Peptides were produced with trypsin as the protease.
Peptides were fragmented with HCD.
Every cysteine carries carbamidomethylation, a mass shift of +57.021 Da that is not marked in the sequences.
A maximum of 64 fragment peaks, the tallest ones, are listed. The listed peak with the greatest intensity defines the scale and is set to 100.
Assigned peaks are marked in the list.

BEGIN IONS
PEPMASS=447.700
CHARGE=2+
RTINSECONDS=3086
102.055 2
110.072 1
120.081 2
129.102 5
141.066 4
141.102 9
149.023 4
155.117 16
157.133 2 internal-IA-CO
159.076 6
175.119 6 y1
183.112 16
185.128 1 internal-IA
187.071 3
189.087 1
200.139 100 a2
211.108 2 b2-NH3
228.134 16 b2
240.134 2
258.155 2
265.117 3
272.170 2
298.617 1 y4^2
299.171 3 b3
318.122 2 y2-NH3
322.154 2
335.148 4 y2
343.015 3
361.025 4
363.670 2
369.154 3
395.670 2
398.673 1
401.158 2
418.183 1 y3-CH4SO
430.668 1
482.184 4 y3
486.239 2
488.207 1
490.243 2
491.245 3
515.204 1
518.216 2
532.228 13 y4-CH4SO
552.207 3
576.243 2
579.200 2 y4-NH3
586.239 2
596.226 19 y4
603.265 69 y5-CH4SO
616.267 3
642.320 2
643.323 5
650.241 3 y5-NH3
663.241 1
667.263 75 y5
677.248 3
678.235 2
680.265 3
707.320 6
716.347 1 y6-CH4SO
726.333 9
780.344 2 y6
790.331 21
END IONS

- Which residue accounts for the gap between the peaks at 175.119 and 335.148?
  Gap of 160.029 observed, consistent with residue mass 160.031 for cysteine (C) with carbamidomethylation.

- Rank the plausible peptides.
  NIANM[Oxidation]CR
Confidence: near certain